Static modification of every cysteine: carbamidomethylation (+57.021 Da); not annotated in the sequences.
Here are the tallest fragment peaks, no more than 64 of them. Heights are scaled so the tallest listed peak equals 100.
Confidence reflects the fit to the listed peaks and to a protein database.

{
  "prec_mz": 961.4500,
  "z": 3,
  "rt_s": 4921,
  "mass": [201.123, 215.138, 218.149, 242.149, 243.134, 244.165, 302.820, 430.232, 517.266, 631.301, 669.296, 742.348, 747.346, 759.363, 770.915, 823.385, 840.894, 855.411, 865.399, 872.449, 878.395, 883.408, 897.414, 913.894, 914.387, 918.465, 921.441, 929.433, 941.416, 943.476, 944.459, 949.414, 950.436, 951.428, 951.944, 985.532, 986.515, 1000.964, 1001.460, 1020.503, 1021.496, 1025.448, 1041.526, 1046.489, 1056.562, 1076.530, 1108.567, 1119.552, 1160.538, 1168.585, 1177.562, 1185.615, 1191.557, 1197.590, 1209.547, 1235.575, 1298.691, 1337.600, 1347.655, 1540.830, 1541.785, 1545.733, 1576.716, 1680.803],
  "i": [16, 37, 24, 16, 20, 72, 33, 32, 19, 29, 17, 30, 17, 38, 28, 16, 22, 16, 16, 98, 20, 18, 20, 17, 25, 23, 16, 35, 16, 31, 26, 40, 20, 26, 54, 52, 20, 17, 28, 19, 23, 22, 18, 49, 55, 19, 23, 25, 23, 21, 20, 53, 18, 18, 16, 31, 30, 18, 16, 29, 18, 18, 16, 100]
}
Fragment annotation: 218.149 y2, 430.232 y4, 517.266 y5, 631.301 y6, 759.363 y7, 872.449 y8, 985.532 y9, 1056.562 y10, 1185.615 y11, 1298.691 y12, 1545.733 y14, 243.134 b2, 883.408 b7, 1209.547 b9, 1337.600 b10, 669.296 b10 2+, 913.894 b14 2+, 949.414 b15 2+, 201.123 y2-NH3, 742.348 y7-NH3, 855.411 y8-NH3, 1168.585 y11-NH3, 865.399 b7-H2O, 215.138 a2, 242.149 int(LQ), 914.387 b14 2+ iso1
Suggested sequence: ELEKDMHYYQSCLEAILQNSPDAK
ID confidence: very strong
Modified residues: only the fixed ones | Elemental formula: C124H192N32O43S2 | Theoretical neutral mass: 2881.3262 Da | Explained intensity: 43% | Protein: Ras-related GTP-binding protein A (Rraga, Q80X95) | Location: 98-121 | Neutral mass: 2881.328 Da | Residues whose order the peaks leave open: E1-L2, E3-H7, S11-C12, P21-D22, A23-K24

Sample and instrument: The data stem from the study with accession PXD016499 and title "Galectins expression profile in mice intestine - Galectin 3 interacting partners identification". The sample originates from Mus musculus. Experimental condition: strain: C57BL/6; material: jejunum enterocytes. For digestion, trypsin was used. Frag. method: HCD.